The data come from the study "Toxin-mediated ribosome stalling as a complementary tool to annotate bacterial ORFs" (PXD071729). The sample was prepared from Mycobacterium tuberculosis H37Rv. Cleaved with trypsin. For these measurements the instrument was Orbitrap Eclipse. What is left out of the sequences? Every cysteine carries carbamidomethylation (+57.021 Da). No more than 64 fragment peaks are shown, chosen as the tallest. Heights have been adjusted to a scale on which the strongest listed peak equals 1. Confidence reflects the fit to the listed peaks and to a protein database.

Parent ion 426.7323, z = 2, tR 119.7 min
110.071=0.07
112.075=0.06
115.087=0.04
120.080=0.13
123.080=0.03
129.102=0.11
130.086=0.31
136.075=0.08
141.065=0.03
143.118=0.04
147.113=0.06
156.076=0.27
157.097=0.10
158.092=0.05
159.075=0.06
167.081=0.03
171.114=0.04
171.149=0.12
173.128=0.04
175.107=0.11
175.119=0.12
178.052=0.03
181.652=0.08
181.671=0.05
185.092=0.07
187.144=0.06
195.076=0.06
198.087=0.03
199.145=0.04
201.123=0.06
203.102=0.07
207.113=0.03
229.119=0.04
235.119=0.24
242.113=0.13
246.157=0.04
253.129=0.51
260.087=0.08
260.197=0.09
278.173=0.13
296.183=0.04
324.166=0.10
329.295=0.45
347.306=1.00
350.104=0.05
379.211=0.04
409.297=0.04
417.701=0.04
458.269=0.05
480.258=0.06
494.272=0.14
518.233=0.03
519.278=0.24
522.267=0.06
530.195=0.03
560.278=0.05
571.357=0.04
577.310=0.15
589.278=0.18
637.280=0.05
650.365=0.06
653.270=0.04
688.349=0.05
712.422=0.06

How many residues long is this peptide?
A total of 9 residues.

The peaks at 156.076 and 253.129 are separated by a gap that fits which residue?
Between the peaks lies a gap of 97.053, matching proline (P), for which the residue mass is 97.053.

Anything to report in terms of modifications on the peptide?
None.

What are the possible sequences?
* TTGVGLAPH (prob. 0.99)

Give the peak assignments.
110.071 (immonium H), 156.076 (y1), 175.107 (a2), 185.092 (b2-18), 203.102 (b2), 235.119 (y2-18), 242.113 (b3-18), 253.129 (y2), 324.166 (y3), 494.272 (y5), 650.365 (y7)

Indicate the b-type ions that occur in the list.
b2.

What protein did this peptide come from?
Probable acyl-CoA dehydrogenase FadE24 (fadE24, P95187), residues 24 to 32.